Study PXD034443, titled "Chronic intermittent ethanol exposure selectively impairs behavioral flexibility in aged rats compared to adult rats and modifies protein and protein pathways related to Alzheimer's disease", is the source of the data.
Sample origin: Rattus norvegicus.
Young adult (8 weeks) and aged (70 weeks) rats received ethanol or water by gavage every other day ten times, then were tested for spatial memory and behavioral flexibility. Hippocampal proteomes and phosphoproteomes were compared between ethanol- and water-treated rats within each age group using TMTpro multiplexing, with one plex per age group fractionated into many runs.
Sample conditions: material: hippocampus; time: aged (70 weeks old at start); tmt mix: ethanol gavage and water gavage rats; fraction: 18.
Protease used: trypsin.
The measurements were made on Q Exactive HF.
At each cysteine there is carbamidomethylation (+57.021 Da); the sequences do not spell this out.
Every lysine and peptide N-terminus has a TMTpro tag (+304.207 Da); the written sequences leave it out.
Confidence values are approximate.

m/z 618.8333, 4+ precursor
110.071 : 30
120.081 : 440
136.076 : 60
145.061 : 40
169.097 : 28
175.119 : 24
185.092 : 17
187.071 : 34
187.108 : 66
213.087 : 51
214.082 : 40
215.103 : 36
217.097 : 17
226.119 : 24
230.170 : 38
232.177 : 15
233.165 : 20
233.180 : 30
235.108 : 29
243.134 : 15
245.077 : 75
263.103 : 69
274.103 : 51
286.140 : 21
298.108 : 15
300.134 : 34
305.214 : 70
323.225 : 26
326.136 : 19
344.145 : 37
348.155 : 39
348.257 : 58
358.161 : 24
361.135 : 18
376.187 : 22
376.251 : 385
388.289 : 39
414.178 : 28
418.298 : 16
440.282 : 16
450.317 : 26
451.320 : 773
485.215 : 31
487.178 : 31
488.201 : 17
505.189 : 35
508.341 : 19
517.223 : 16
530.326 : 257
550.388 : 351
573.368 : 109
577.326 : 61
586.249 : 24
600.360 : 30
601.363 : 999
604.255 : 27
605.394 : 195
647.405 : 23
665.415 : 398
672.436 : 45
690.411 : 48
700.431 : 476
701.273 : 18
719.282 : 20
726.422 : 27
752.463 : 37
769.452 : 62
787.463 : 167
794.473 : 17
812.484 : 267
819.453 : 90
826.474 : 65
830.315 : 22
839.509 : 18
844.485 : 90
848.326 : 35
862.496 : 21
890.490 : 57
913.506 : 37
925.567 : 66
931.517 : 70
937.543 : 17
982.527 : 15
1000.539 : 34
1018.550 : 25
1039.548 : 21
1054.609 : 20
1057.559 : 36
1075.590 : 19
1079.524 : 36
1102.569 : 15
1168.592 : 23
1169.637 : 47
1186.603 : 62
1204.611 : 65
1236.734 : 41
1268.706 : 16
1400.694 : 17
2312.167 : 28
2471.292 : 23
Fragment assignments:
m/z 451.32: y1 +K
m/z 550.39: y2 +V
m/z 665.42: y3 +D
m/z 812.48: y4 +F
m/z 925.57: y5 +L
m/z 1054.61: y6 +E
m/z 1169.64: y7 +D
m/z 1268.71: y8 +V
m/z 376.25: b1 +A
m/z 530.33: b3 +PG
m/z 601.36: b4 +A
m/z 700.43: b5 +V
m/z 787.46: b6 +S
m/z 844.49: b7 +G
m/z 931.52: b8 +S
m/z 1018.55: b9 +S
m/z 1204.61: b11 +GE
m/z 647.41: y3-H2O
m/z 794.47: y4-H2O
m/z 769.45: b6-H2O
m/z 826.47: b7-H2O
m/z 913.51: b8-H2O
m/z 1000.54: b9-H2O
m/z 1057.56: b10-H2O
m/z 1186.60: b11-H2O
m/z 1400.69: b13-H2O
m/z 348.26: a1
m/z 573.37: a4
m/z 672.44: a5
m/z 145.06: int. SG
m/z 169.10: int. VS-H2O
m/z 187.07: int. GE
m/z 187.11: int. VS
m/z 215.10: int. VD
m/z 226.12: int. PGA
m/z 235.11: int. FD-CO
m/z 243.13: int. EL
m/z 245.08: int. DE
m/z 263.10: int. FD
m/z 274.10: int. SGE
m/z 286.14: int. GEV
m/z 326.14: int. EVD-H2O
m/z 344.15: int. EVD
m/z 358.16: int. DEL
m/z 361.14: int. SSGE
m/z 376.19: int. LFD
m/z 120.08: imm(F)
m/z 305.21: whole tag
Candidate sequences:
#1 APGAVSGSSGEVDELFDVK (99%)
Modified residues: only the fixed ones; Formula: C96[13C]14H176N22[15N]4O37; Monoisotopic mass: 2471.3041 Da; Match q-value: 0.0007; Termini: one end was not made by the enzyme; Order not fixed by the main ion series: P2-G3, G10-E11